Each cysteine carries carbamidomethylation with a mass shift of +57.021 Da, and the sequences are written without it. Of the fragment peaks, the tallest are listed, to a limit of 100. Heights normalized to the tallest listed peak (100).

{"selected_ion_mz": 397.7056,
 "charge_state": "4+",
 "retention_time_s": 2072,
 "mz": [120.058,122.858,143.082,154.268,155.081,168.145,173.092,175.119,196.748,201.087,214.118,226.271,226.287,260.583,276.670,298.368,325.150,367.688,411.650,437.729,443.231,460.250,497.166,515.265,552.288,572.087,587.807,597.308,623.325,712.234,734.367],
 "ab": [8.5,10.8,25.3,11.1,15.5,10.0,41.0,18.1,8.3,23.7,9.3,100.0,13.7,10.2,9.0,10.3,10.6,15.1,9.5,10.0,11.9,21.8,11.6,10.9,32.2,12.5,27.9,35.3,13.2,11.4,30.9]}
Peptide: AEAAAAGQALHHAVDR [0.99]
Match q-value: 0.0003
Protein's organism: Chlamydomonas reinhardtii
Order not shown by the fragments: A1-E2, G7-L10, A13-D15
Peak labels:
mz,ion
175.119,y1
460.250,y4
597.308,y5
734.367,y6
367.688,y6++
552.288,y10++
587.807,y11++
623.325,y12++
201.087,b2
515.265,y9-NH3++
325.150,b4-H2O
173.092,a2
143.082,int(AA)
214.118,int(AAA)

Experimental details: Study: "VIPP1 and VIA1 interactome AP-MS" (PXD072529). The study covers Synechocystis sp. PCC 6803 and Chlamydomonas reinhardtii. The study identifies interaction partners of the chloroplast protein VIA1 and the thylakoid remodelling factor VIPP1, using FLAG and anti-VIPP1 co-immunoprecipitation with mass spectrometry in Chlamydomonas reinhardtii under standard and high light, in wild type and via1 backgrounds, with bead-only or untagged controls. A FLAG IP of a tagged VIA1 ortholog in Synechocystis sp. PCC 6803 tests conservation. Recorded for this sample: extract: co-immunoprecipitation eluate, in-gel trypsin digest. Cleaved with trypsin. Precursors were fragmented using HCD.